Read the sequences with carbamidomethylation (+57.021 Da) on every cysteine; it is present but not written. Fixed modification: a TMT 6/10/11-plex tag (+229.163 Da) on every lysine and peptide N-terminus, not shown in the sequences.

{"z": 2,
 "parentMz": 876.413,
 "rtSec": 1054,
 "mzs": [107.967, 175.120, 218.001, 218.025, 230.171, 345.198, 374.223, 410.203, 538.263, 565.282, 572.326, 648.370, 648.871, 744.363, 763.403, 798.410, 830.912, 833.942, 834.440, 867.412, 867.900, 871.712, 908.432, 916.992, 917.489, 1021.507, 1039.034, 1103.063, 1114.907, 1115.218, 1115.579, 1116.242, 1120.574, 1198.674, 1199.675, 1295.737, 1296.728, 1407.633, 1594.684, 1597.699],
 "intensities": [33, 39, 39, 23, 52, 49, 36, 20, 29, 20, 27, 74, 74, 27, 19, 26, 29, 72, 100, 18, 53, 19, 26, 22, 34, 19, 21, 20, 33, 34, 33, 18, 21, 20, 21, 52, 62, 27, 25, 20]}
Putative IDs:
  DGYSQQIVCHCR	almost certain
Mods: only the fixed ones
Chemical formula: C69[13C]4H115N22[15N]O23S2
Theoretical neutral mass: 1750.8082 Da
Explained intensity: 26%
Backbone bonds with an ion: 6 of 11
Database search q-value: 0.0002
Neutral mass: 1750.811 Da
Order not fixed by the main ion series: G2-Y3, S4-Q6, C9-C11
Fragment matches: 175.120 (y1) | 230.171 (whole tag) | 345.198 (b1) | 374.223 (a2) | 565.282 (b3) | 867.412 (parent-H2O++) | 867.900 (parent-NH3++) | 908.432 (b6) | 1021.507 (b7) | 1120.574 (b8) | 1407.633 (y11)
Probable co-eluting peptide: GSPTPSGTRPTAGQAAPPSQQPPKPQEQSR (4+, m/z 875.47): 572.326 (b4) | 744.363 (y6) | 1198.674 (y8) | 1295.737 (y9)

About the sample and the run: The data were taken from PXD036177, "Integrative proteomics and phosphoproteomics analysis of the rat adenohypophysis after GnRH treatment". Sample origin: Rattus norvegicus. Experimental condition: material: adenohypophysis; multiplexed conditions: negative control and GnRH (gonadorelin) treated. Digestion enzyme: trypsin. Acquired on Q Exactive HF with HCD.